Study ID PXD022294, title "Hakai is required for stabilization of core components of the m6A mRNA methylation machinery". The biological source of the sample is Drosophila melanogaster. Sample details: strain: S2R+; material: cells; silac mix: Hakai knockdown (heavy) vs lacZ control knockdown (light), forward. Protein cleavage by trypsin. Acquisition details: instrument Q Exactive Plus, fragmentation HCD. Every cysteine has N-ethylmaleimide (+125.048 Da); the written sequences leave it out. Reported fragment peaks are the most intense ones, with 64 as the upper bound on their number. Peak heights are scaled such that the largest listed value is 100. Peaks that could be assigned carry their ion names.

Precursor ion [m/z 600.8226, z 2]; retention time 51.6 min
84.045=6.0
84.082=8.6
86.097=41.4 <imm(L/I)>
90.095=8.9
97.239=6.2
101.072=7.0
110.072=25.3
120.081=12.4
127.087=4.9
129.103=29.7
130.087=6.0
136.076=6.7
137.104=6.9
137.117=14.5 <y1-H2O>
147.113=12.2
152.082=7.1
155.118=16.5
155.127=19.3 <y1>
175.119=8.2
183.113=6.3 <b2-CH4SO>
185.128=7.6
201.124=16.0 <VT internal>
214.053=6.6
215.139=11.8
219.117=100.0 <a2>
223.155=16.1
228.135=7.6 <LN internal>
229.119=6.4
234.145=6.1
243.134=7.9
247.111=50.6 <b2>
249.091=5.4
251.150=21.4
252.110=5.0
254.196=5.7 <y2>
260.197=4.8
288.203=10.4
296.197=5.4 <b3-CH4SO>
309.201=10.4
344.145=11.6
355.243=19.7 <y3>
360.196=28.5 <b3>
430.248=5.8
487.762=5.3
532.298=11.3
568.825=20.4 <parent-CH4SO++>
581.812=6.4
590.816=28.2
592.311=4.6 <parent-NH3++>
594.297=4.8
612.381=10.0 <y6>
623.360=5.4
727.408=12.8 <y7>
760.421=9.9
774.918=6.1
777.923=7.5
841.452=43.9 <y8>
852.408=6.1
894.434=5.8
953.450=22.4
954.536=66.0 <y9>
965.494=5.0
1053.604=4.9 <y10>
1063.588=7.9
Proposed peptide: M(ox)VLNDSAVTVK(+8) (0.99)
Theoretical neutral mass: 1199.6311 Da; Backbone bonds with an ion: 8 of 10; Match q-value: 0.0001; Measured neutral mass: 1199.631 Da